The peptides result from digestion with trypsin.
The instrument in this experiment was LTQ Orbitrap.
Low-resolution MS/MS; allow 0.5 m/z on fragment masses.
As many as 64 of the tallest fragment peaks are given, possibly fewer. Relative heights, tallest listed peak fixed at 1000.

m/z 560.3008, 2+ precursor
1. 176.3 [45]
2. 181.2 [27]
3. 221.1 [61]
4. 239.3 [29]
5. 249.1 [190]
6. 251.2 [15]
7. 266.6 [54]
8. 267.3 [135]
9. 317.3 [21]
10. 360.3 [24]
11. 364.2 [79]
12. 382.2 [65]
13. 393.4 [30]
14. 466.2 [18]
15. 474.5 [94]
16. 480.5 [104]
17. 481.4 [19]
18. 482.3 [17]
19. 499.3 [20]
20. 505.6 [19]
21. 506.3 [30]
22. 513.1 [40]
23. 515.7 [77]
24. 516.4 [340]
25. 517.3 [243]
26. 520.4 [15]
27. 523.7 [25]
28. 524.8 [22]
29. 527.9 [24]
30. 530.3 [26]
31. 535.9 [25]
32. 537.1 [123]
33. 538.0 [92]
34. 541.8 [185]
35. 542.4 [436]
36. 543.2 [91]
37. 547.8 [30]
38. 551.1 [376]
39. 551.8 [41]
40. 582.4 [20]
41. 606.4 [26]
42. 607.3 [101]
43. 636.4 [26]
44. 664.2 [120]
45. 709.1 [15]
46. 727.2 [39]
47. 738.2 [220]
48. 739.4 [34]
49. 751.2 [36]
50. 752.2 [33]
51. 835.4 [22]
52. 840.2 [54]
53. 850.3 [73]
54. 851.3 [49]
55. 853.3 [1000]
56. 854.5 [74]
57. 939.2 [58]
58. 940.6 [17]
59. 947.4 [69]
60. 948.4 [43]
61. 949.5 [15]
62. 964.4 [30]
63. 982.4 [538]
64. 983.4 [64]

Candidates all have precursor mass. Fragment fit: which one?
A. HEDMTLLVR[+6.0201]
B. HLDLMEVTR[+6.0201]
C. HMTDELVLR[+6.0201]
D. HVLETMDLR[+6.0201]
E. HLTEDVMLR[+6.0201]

A fits best.

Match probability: 0.99
Peak assignments: 181.2 y1, 249.1 b2-18, 267.3 b2, 382.2 b3, 393.4 y3, 506.3 y4, 513.1 b4, 551.1 parent-18^2, 607.3 y5, 727.2 b6, 738.2 y6, 739.4 y6 13C, 835.4 y7-18, 840.2 b7, 853.3 y7, 854.5 y7 13C, 939.2 b8, 964.4 y8-18, 982.4 y8, 983.4 y8 13C